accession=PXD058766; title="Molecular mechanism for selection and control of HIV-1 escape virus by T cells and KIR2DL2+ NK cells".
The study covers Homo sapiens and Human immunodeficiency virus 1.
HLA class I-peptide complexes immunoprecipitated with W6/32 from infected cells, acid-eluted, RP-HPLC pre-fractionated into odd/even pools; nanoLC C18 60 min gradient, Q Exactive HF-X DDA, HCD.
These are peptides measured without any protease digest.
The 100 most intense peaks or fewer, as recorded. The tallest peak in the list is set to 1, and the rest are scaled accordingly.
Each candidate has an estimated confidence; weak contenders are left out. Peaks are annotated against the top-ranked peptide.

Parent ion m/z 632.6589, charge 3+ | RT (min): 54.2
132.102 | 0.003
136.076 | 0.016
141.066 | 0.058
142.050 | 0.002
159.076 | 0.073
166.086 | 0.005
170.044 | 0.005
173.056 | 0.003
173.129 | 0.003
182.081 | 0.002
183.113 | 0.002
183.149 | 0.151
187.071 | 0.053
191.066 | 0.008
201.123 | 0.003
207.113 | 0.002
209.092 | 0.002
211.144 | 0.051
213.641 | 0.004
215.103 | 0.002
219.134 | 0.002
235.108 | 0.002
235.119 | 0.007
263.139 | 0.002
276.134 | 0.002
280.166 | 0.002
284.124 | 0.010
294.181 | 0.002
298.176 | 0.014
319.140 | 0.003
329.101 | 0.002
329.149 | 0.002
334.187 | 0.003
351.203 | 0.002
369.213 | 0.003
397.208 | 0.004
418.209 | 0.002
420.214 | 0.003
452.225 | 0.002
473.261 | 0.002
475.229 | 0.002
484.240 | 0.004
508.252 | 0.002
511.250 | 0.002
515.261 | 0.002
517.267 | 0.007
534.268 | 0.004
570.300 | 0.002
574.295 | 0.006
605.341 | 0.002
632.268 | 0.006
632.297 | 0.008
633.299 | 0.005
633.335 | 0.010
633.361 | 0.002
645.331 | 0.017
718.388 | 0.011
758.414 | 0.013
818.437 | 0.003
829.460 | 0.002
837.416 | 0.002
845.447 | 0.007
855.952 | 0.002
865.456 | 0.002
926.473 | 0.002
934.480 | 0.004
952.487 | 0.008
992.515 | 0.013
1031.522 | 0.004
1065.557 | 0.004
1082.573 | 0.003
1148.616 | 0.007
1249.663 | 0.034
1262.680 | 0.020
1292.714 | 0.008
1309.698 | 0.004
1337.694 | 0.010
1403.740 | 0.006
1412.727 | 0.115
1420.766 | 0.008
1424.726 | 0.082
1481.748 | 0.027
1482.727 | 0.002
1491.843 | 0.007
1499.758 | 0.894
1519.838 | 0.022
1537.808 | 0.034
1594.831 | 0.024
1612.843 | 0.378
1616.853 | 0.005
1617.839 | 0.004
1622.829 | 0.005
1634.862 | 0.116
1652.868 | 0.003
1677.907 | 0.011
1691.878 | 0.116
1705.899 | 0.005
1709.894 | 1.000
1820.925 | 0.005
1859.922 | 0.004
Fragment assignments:
  191.066 y2
  574.295 y5
  645.331 y6
  758.414 y7
  845.447 y8
  992.515 y9
  1148.616 y10
  1249.663 y11
  1412.727 y12
  1499.758 y13
  1612.843 y14
  1709.894 y15
  187.071 b2
  284.124 b3
  397.208 b4
  484.240 b5
  1705.899 b15
  1820.925 b16
  173.056 y2-18
  1481.748 y13-18
  1482.727 y13-17
  1594.831 y14-18
  1691.878 y15-18
  159.076 a2
  369.213 a4
  1677.907 a15
  173.129 internal LS-28
  183.113 internal LS-18
  183.149 internal PL-28
  201.123 internal LS
  207.113 internal FS-28
  211.144 internal PL
  215.103 internal VD
  235.108 internal FS
  280.166 internal PLS-18
  298.176 internal PLS
  508.252 internal SYTR
  718.388 internal PLSYTR
  136.076 imm. Y
Interpretation: GEPLSYTRFSLARQVDG
Match confidence: 0.99
Could also be: none in contention
Mods: none
Molecular formula: C83H130N24O27
Calculated monoisotopic mass: 1894.9537 Da
Error: +0.6 ppm
Share of listed intensity explained: 85%
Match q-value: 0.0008
Source protein: Transferrin receptor protein 1 (TFRC, P02786)
Protein positions: 15-31
Organism: Homo sapiens
Measured neutral mass: 1894.955 Da
Residues the ladder does not order: G1-E2, R13-V15